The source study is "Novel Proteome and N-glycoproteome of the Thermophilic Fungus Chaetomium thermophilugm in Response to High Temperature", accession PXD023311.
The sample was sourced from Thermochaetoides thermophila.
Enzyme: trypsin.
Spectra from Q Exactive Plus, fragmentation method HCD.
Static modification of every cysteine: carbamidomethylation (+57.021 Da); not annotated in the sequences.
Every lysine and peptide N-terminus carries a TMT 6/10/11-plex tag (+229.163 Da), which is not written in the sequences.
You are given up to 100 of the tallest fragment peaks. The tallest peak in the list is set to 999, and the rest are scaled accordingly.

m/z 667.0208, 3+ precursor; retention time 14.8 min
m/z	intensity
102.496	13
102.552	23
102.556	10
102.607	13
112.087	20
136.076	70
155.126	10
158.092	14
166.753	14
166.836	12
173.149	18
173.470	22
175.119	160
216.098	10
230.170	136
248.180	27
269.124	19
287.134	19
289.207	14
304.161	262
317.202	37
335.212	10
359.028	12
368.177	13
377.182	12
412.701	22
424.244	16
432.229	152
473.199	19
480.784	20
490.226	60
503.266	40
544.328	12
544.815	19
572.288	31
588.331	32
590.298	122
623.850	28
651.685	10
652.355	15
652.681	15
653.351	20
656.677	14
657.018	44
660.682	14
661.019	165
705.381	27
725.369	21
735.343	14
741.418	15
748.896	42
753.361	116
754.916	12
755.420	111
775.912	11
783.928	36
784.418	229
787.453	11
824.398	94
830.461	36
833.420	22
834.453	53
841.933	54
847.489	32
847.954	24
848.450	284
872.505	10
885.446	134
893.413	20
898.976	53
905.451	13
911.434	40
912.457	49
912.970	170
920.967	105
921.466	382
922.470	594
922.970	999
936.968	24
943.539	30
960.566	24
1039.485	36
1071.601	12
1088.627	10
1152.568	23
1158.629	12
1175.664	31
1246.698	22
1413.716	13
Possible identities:
1. SDASYASQLKGEER 99%
Modifications: only the fixed ones
Formula: C79[13C]8H141N21[15N]2O30
Calculated mass: 1998.0424 Da
Error: -0.9 ppm
Protein: Putative thiamin pyrophosphate binding protein (CTHT_0021400, G0S3I7)
Organism: Chaetomium thermophilum
Precursor neutral mass: 1998.041 Da
Stretches of unproven order: none
Peak annotations:
Imm-R-NH3	112.087
Imm-Y	136.076
y1-NH3	158.092
y1	175.119
internal-SQ	216.098
intact tag	230.170
y2-NH3	287.134
a1	289.207
y2	304.161
b1	317.202
y5 2+	424.244
b2	432.229
y4-NH3	473.199
y6 2+	480.784
y4	490.226
b3	503.266
internal-KGE	544.328
y7 2+	544.815
b4-H2O	572.288
y8 2+	588.331
b4	590.298
y9 2+	623.850
prec-H2O 3+	661.019
y10 2+	705.381
a5	725.369
b5-H2O	735.343
y11 2+	748.896
b5	753.361
b10 2+	755.420
b11 2+	783.928
y12 2+	784.418
b6	824.398
y5-NH3	830.461
y13-NH3 2+	833.420
y13 2+	841.933
y5	847.489
b12 2+	848.450
b7-H2O	893.413
b7	911.434
b13 2+	912.970
y6-NH3	943.539
y6	960.566
b8	1039.485
y7-NH3	1071.601
y7	1088.627
b9	1152.568
y8-NH3	1158.629
y8	1175.664
y9	1246.698